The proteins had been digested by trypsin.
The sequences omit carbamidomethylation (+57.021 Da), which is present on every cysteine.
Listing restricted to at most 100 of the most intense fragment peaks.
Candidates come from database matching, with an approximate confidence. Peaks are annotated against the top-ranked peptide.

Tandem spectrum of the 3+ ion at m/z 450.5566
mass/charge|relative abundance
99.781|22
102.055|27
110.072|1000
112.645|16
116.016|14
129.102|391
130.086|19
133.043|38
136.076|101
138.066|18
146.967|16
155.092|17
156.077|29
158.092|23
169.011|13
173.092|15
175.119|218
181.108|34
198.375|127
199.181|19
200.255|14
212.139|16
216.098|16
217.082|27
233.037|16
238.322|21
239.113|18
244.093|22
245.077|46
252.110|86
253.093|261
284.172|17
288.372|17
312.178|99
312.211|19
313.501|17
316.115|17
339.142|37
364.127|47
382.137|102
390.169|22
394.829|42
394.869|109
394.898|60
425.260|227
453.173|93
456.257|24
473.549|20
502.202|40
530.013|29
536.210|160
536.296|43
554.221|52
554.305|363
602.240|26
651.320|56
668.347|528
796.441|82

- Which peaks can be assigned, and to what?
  {"175.119": "y1+", "312.178": "y2+", "425.260": "y3+", "554.305": "y4+", "668.347": "y5+", "796.441": "y6+", "253.093": "b2+", "382.137": "b3+", "453.173": "b4+", "554.221": "b5+", "158.092": "y1-NH3+", "536.296": "y4-H2O+", "651.320": "y5-NH3+", "364.127": "b3-H2O+", "536.210": "b5-H2O+", "390.169": "b7-NH3++", "173.092": "int AT", "216.098": "int NE-CO", "217.082": "int DE-CO", "244.093": "int NE", "245.077": "int DE", "316.115": "int DEA", "102.055": "E immonium", "110.072": "H immonium"}

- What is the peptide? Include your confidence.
  1. HDEATKNELHR [99%]

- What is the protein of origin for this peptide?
  Rho GTPase (Rho1, Q9XZG7), residues 124 to 134; it is shared, with other genes numbering 1.

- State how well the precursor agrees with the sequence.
  Error in ppm: -0.3 (calculated m/z 450.5567).

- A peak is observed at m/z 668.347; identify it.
  m/z 668.347 is labelled y5+, which refers to the last 5 residues (NELHR), charge 1+.